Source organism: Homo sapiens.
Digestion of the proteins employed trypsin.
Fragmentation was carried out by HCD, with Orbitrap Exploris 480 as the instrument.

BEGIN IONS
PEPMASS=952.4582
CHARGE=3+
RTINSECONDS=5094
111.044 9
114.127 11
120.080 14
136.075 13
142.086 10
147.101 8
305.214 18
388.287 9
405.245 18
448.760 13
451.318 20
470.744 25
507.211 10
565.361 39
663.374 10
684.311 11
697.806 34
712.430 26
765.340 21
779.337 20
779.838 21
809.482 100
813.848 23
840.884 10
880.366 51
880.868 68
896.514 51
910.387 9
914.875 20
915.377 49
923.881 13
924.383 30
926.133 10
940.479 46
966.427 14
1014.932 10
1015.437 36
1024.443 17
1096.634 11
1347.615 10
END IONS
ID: [+304.2071]-SRDYNPY[+79.9663]NYSDSISPFNK[+304.2071] (prob. 0.95)
Modified residues: a TMTpro tag on the N-terminus, phosphorylation on Y7 and a TMTpro tag on K18
Monoisotopic mass: 2854.3460 Da
Mass error: +2.4 ppm
Explained intensity: 76%
Bond coverage: 11 of 17
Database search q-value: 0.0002
Peak labels:
120.080	F immonium
136.075	Y immonium
305.214	whole tag
405.245	y4 2+
448.760	y5 2+
451.318	y1
470.744	b5 2+
565.361	y2
663.374	b3
697.806	b8 2+
712.430	y3
779.337	b9 2+
779.838	b9 2+ isotope
809.482	y4
813.848	b10-H2O 2+
880.366	b11 2+
880.868	b11 2+ isotope
896.514	y5
914.875	b12-H2O 2+
915.377	b12-NH3 2+
923.881	b12 2+
940.479	b5
1014.932	b14-H2O 2+
1096.634	y7